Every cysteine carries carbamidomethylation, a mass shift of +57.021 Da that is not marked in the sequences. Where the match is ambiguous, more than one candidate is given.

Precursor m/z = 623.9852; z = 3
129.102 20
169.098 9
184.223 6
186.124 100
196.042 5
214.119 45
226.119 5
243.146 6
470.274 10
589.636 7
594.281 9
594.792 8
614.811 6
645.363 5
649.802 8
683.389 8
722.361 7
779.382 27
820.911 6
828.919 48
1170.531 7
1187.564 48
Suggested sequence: NVVNKQPSNEDNKQQK
Match confidence: 90%
Next best: none
Modifications: none
Chemical formula: C76H128N26O29
Monoisotopic mass: 1868.9341 Da
Intensity explained: 88%
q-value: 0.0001
Source protein: 5'-3' exoribonuclease 2 (100119339, A0A7M7IUX8)
Location: 1647-1662
Taxon: Nasonia vitripennis
Precursor neutral mass: 1868.934 Da
Order taken from the database: N1-V2, K5-Q6, P7-D11, N12-K16
Labelled peaks: 129.102 = y1-H2O | 186.124 = a2 | 214.119 = b2 | 226.119 = QP internal | 243.146 = NK internal | 470.274 = VNKQ internal | 594.281 = y10++ | 645.363 = y5 | 649.802 = y11-NH3++ | 683.389 = b6 | 722.361 = y12++ | 779.382 = y13++ | 828.919 = y14++ | 1170.531 = y10-NH3 | 1187.564 = y10

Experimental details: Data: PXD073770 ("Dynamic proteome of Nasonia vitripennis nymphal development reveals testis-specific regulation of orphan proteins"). The sample was taken from Nasonia vitripennis. Digestion protease: trypsin. For these measurements the instrument was Q Exactive HF.